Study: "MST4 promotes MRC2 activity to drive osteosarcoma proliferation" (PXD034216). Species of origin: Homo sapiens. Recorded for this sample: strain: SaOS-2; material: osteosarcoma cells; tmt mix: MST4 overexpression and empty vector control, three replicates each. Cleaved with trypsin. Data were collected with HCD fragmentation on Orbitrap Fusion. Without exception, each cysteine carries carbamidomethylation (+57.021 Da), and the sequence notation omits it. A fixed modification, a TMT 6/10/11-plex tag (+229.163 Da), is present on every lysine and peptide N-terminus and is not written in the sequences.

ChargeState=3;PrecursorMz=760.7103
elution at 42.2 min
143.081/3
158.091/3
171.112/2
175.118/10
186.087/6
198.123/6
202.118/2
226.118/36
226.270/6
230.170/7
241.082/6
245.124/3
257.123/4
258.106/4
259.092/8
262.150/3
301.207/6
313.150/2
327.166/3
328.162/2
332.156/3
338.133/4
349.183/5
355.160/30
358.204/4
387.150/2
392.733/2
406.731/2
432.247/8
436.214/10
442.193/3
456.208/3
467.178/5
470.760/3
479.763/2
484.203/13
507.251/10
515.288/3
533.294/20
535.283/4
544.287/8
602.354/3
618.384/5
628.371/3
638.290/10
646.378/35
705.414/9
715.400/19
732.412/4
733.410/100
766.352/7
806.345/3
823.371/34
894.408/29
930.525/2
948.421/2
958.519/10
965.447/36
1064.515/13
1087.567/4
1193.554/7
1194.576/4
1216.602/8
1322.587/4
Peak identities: 175.118 = y1 | 262.150 = y2 | 349.183 = y3 | 436.214 = y4 | 507.251 = y5 | 638.290 = y6 | 766.352 = y7 | 823.371 = y8 | 894.408 = y9 | 965.447 = y10 | 1064.515 = y11 | 1193.554 = y12 | 1322.587 = y13 | 301.207 = b1 | 432.247 = b2 | 533.294 = b3 | 646.378 = b4 | 733.410 = b5 | 958.519 = b7 | 1087.567 = b8 | 1216.602 = b9 | 158.091 = y1-NH3 | 245.124 = y2-NH3 | 332.156 = y3-NH3 | 806.345 = y8-NH3 | 948.421 = y10-NH3 | 515.288 = b3-H2O | 628.371 = b4-H2O | 715.400 = b5-H2O | 618.384 = a4 | 705.414 = a5 | 930.525 = a7 | 143.081 = int(AA) | 171.112 = int(VA) | 186.087 = int(GQ) | 198.123 = int(PQ-CO) | 226.118 = int(PQ) | 241.082 = int(EE-H2O) | 257.123 = int(AGQ) | 258.106 = int(QE) | 259.092 = int(EE) | 313.150 = int(SPQ) | 328.162 = int(AAGQ) | 355.160 = int(PQE) | 387.150 = int(QEE) | 442.193 = int(SPQE) | 484.203 = int(PQEE) | 230.170 = whole tag
Match: AMTLSPQEEVAAGQMASSSR (0.99)
Modifications: only the fixed ones | Elemental formula: C90[13C]4H159N26[15N]O34S2 | Monoisotopic mass: 2279.1089 Da | Matched intensity: 90% | Bond coverage: 18 of 19 | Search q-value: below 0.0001 | Source protein: Transforming acidic coiled-coil-containing protein 3 (TACC3, Q9Y6A5)